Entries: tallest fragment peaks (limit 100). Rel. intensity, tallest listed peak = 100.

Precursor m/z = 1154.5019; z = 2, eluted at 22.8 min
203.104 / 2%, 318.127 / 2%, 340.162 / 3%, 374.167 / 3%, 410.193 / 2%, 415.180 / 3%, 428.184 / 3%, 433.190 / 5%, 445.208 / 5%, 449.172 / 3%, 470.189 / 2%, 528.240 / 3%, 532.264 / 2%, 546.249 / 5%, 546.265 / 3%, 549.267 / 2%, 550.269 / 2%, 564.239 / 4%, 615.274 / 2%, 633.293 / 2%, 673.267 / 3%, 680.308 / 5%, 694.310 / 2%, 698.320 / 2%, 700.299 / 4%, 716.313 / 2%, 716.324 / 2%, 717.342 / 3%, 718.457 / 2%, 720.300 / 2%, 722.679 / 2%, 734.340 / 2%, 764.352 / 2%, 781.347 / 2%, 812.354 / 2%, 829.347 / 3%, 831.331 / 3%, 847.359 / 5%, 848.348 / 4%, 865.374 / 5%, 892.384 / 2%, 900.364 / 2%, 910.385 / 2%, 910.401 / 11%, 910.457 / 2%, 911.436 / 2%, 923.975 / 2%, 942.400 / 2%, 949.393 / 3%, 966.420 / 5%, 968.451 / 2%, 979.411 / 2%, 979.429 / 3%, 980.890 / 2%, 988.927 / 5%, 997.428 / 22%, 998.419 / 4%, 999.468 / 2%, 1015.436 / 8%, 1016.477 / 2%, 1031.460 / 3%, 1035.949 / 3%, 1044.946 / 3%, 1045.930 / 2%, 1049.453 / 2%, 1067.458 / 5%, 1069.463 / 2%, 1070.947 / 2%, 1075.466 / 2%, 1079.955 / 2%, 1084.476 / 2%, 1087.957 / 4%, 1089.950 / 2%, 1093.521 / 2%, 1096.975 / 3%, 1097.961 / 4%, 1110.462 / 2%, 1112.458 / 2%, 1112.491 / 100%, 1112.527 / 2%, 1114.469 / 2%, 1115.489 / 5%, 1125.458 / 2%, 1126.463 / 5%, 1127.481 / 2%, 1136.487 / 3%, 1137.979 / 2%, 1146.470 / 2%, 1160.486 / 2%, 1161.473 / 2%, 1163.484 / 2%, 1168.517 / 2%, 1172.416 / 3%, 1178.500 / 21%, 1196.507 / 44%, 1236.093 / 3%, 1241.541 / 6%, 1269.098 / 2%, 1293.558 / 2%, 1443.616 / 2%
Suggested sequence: STANATSTMTTEPPPEQMTESP
Certainty: almost certain, 99%
Alternatives: none found
Formula: C93H150N24O40S2 | Mass error: +0.4 ppm | Share of listed intensity explained: 64% | Backbone bonds with an ion: 13 of 21 | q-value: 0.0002 | Observed mass: 2306.989 Da | Stretches of unproven order: S1-N4, P14-Q17, T19-E20, S21-P22
Explained peaks:
| m/z | ion |
|---|---|
| 203.10 | y2 |
| 433.19 | y4 |
| 564.24 | y5 |
| 1015.44 | y9 |
| 1112.49 | y10 |
| 1241.54 | y11 |
| 1443.62 | y13 |
| 374.17 | b4 |
| 445.21 | b5 |
| 546.25 | b6 |
| 633.29 | b7 |
| 734.34 | b8 |
| 865.37 | b9 |
| 966.42 | b10 |
| 1067.46 | b11 |
| 1196.51 | b12 |
| 1293.56 | b13 |
| 415.18 | y4-H2O |
| 900.36 | y8-H2O |
| 997.43 | y9-H2O |
| 998.42 | y9-NH3 |
| 428.18 | b5-NH3 |
| 528.24 | b6-H2O |
| 615.27 | b7-H2O |
| 716.32 | b8-H2O |
| 847.36 | b9-H2O |
| 848.35 | b9-NH3 |
| 949.39 | b10-NH3 |
| 1049.45 | b11-H2O |
| 1178.50 | b12-H2O |
| 1168.52 | a12 |
| 449.17 | internal MTES |
| 549.27 | internal PPPEQ |
| 680.31 | internal PPPEQM |

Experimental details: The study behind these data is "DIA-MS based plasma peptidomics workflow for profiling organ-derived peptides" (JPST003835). Sample origin: Mus musculus. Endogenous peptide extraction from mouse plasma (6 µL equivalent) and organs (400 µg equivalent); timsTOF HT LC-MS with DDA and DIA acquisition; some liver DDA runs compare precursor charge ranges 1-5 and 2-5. Experimental condition: material: kidney; extract: endogenous peptide extract. Data were acquired on peptides that had not been treated with a protease. MS instrument: timsTOF HT.